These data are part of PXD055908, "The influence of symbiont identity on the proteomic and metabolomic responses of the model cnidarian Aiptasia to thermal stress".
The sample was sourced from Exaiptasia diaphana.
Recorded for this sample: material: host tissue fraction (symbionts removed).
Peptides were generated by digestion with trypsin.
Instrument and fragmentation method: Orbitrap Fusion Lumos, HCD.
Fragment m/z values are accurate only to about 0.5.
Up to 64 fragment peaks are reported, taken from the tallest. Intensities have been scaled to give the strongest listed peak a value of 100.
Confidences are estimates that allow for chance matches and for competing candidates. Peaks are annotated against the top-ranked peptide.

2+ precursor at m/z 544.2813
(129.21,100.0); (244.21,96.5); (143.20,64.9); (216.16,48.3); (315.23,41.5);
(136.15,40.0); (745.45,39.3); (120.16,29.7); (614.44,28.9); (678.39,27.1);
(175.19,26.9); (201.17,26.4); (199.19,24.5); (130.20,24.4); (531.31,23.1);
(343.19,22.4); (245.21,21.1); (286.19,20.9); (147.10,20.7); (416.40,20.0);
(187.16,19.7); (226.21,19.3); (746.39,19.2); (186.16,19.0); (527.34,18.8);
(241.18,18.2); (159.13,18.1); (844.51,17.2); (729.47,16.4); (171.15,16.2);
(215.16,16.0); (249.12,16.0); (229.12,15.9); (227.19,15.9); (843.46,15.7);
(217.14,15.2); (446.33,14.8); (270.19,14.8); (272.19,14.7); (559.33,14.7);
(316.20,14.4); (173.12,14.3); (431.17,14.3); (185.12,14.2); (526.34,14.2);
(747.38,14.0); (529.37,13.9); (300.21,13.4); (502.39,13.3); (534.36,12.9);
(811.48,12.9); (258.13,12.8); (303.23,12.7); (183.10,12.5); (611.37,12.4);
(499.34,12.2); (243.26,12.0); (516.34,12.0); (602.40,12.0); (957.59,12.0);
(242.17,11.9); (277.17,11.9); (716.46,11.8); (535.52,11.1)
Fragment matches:
y1 +K	147.10
y2 +P	244.21
y4 +SD	446.33
y5 +I	559.33
y6 +W	745.45
y7 +V	844.51
b2 +(+57.02)-WV	343.19
b3 +W	529.37
b5 +IS	729.47
y1-H2O	129.21
y2-H2O	226.21
a1	216.16
a2	315.23
imm(W)	159.13
y6 M+1	746.39
Possible sequences:
- (+57.02)-WVWISDPK - 0.75